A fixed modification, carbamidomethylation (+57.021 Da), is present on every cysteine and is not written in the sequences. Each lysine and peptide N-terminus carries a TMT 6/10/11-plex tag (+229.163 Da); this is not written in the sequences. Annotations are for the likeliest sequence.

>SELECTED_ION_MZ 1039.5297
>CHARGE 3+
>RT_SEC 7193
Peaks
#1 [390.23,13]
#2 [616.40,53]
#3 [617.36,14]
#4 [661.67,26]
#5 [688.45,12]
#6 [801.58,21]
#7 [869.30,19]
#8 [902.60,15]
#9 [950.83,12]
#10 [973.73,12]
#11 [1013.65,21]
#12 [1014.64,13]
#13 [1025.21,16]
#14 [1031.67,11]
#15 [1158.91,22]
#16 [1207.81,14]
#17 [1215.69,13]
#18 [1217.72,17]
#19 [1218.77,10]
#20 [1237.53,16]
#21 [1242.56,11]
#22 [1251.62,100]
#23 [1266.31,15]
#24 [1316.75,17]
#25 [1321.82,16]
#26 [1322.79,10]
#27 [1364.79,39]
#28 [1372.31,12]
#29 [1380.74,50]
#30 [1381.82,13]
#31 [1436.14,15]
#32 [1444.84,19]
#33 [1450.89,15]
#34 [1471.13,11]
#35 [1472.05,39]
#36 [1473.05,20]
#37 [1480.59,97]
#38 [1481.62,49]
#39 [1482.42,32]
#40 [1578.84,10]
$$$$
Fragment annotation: 390.23 is y3; 616.40 is y5; 973.73 is y6; 1207.81 is y8; 1321.82 is y9; 661.67 is y9++; 1450.89 is y10; 1578.84 is y11; 869.30 is y13++; 950.83 is y14++; 1158.91 is y17++; 688.45 is b4; 801.58 is b5; 902.60 is b6; 1031.67 is b7; 1217.72 is b8; 1380.74 is b9; 1251.62 is b17++; 1472.05 is b21++; 1013.65 is b7-H2O; 617.36 is y5 isotope; 1218.77 is b8 isotope; 1322.79 is y9 isotope; 1381.82 is b9 isotope
Putative IDs:
1. QQTTLTEWYSAQENSFKPESQR, probability 0.99
Intensity explained: 58%
Bonds covered: 14 of 21
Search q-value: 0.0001
Protein: 3'-5' RNA helicase YTHDC2 (YTHDC2, Q9H6S0)
Residues: 407-428
Measured neutral mass: 3115.567 Da

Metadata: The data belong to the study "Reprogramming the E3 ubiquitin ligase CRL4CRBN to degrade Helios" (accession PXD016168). Organism of origin: Homo sapiens. Digested with trypsin. Note that the data were acquired on Orbitrap Fusion Lumos with CID fragmentation. Fragments were measured at unit resolution, so match them within 0.5 m/z.